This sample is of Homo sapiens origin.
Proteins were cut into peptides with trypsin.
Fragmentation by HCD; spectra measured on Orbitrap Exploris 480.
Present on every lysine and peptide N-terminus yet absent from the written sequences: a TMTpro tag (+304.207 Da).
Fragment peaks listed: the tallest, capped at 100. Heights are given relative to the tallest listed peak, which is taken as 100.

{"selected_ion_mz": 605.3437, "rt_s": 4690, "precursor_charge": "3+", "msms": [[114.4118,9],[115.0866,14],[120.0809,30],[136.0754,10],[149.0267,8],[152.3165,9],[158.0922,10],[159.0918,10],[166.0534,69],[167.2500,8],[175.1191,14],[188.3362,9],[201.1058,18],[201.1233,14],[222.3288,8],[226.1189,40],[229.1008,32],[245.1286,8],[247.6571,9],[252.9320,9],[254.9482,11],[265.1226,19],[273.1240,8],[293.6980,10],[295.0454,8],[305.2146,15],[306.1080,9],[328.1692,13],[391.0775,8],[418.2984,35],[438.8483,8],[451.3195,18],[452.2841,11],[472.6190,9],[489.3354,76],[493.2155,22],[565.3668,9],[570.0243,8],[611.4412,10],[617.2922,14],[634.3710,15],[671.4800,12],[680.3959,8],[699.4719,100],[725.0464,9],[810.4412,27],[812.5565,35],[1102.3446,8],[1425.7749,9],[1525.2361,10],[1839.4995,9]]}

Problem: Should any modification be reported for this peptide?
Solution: Yes. Modification(s): oxidation on M14.

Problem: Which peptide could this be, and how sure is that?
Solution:
- LAPLLLGNPQPMVM[Oxidation]: very strong

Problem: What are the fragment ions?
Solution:
166.05,y(1)
265.12,y(2)
493.22,y(4)
418.30,b(1)
489.34,b(2)
699.47,b(4)
812.56,b(5)
201.12,y(2)-CH4SO
671.48,a(4)
328.17,internal-PMV
305.21,whole tag

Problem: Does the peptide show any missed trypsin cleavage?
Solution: Zero.

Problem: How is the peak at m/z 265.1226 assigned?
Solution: The ion y(2) accounts for m/z 265.1226: the last 2 residues (VM), charge 1+.